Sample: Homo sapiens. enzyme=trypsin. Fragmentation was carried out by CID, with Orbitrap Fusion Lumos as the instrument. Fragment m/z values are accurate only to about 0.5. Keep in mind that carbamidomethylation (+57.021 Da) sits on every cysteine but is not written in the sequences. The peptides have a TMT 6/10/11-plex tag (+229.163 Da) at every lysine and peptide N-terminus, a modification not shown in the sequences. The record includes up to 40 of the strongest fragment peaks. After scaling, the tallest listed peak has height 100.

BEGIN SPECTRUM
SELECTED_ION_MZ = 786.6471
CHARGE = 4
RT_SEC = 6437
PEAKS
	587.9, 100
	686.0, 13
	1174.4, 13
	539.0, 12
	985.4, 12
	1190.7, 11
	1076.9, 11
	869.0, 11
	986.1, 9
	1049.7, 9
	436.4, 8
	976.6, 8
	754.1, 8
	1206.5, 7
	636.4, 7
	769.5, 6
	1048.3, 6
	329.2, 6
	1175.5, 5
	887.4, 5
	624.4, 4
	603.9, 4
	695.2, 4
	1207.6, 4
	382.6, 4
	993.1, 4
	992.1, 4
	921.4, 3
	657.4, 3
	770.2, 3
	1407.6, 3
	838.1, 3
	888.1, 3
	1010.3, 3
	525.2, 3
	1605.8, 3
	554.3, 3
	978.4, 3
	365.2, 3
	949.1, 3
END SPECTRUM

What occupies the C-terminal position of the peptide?
Arginine (R).

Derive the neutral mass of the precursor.
Take the m/z, subtract 1.00728, multiply what remains by 4, and you get 3142.559 Da.

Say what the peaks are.
y6	754.1
y10	1174.4
y10++	587.9
y12++ +PV	686.0
y14++ +PA	770.2
y16++ +PT	869.0
y17++ +C	949.1
y20++ +GPT	1076.9
y22++ +PM	1190.7
b1 +V	329.2
b4 +PPL	636.4
b8	1049.7
b11 +PTC	1407.6
b13 +PT	1605.8
b15++ +PA	887.4
b17++ +PV	985.4
b17-H2O++	976.6
y10-H3PO4++ or y9++	539.0

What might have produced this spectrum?
VPPLQPMGPTCPTPAPVPPPEAPS[Phospho]PFR
Estimated confidence: 99%

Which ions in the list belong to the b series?
b1, b4, b8, b11, b13, b15 and b17.